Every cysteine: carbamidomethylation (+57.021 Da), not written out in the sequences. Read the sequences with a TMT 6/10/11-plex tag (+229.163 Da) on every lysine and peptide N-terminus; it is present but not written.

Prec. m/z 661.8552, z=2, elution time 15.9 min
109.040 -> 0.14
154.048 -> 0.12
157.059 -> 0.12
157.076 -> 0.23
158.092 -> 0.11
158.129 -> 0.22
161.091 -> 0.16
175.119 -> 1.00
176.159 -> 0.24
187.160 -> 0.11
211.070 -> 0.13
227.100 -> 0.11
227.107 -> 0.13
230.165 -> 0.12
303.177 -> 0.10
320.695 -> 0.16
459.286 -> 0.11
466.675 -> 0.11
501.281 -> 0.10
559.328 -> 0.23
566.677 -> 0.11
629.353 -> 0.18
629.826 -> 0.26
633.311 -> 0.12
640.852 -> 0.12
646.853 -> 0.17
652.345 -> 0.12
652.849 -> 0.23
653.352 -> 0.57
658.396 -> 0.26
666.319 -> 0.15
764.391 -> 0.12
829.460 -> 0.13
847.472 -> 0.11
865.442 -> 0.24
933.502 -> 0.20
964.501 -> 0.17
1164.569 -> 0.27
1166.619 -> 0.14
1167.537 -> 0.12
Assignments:
175.119: y1
303.177: y2
764.391: y7
865.442: y8
964.501: y9
559.328: b3
658.396: b4
933.502: b7
158.092: y1-NH3
652.849: precursor-H2O 2+
653.352: precursor-NH3 2+
Top hit: EVTVSTSSQR [0.99]
Modified residues: only the fixed ones
Formula: C51[13C]4H96N15[15N]O21
Calculated monoisotopic mass: 1321.7040 Da
Precursor error: -6.2 ppm
Intensity explained: 43%
Bonds covered: 7 of 9
Residues the ladder does not order: S5-S7

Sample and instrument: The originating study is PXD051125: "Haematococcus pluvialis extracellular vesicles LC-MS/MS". Sample details: organism: Haematococcus pluvialis; material: extracellular vesicles from culture medium; treatment: high light (350 µmol/m2/s) and sodium acetate (45 mM) stress; extract: exosome protein extraction kit, tryptic peptides; method: TMT labelling, HPLC fractionation, LC-MS/MS. Protein cleavage by trypsin.